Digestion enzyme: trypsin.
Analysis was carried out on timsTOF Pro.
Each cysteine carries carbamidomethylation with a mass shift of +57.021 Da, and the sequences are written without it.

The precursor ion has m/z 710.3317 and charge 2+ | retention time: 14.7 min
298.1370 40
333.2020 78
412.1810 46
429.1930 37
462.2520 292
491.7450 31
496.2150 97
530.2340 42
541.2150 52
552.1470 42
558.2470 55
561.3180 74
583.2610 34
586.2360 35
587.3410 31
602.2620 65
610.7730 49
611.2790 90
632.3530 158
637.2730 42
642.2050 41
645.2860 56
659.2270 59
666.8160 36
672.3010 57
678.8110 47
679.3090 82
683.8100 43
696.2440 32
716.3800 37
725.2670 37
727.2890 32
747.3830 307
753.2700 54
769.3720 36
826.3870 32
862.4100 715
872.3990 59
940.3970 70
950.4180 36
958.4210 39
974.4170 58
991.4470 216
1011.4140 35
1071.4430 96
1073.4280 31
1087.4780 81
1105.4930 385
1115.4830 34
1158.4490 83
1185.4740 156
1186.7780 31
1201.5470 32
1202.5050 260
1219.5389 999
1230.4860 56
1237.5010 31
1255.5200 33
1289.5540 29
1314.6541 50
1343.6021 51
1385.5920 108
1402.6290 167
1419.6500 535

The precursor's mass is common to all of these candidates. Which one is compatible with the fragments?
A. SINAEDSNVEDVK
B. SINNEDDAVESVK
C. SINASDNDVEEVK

Option B. The b and y ions that match come to 3 for A, 11 for B and 3 for C.

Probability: 0.99
Peak annotations: {"b3-NH3": 298.1370, "b4-NH3": 412.1810, "y4": 462.2520, "b5-NH3": 541.2150, "b5": 558.2470, "y5": 561.3180, "y6": 632.3530, "y12++": 666.8160, "y7": 747.3830, "y8": 862.4100, "b9-H2O": 940.3970, "b9": 958.4210, "y9-NH3": 974.4170, "y9": 991.4470, "y10-H2O": 1087.4780, "y10": 1105.4930, "y11-H2O": 1201.5470, "y11-NH3": 1202.5050, "y11": 1219.5389, "b12-H2O": 1255.5200, "p": 1419.6500}